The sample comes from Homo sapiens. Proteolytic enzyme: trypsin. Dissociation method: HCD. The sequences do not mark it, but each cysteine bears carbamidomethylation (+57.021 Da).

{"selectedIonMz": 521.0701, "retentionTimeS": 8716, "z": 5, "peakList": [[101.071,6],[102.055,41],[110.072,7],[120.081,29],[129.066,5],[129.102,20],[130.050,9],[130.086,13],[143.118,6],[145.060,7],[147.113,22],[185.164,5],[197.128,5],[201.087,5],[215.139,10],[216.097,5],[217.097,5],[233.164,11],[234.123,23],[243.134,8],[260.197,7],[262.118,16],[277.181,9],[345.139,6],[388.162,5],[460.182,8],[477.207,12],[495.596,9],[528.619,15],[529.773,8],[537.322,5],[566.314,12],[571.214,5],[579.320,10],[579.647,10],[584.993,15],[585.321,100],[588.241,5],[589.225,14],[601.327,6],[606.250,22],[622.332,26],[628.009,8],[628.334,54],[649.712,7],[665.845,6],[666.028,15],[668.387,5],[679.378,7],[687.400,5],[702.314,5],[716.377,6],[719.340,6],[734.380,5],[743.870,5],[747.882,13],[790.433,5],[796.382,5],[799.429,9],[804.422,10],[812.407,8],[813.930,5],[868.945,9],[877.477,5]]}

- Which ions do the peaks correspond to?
  147.11	y1+
260.20	y2+
277.18	y4++
668.39	y5+
799.43	y6+
529.77	y9++
495.60	y13+++
528.62	y14+++
566.31	y15+++
877.48	y16++
585.32	y16+++
628.33	y17+++
666.03	y18+++
262.12	b2+
477.21	b5+
606.25	b6+
719.34	b7+
129.10	y1-H2O+
130.09	y1-NH3+
734.38	y13-NH3++
388.16	b4-H2O+
460.18	b5-NH3+
588.24	b6-H2O+
589.23	b6-NH3+
702.31	b7-NH3+
234.12	a2+
129.07	internal GA
145.06	internal SG
201.09	internal AE
215.14	internal EL-CO
216.10	internal QS
243.13	internal EL
345.14	internal SGAE
101.07	immonium Q
102.06	immonium E
110.07	immonium H
120.08	immonium F

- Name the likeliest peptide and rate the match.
  #1 NFSGAELEGLVRAAQSTAMN(deam)RHIK	good
#2 NFSGAELEGLVRAAQSTAMNR(cit)HIK	speculative
Positional isomers that this scan does not fully resolve.

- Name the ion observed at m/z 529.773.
  What appears at m/z 529.773 is y9++, namely the last 9 residues (STAMNRHIK), charge 2+.

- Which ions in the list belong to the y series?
  y1, y2, y4, y5, y6, y9, y13, y14, y15, y16, y17 and y18.

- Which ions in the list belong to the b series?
  b2, b5, b6 and b7.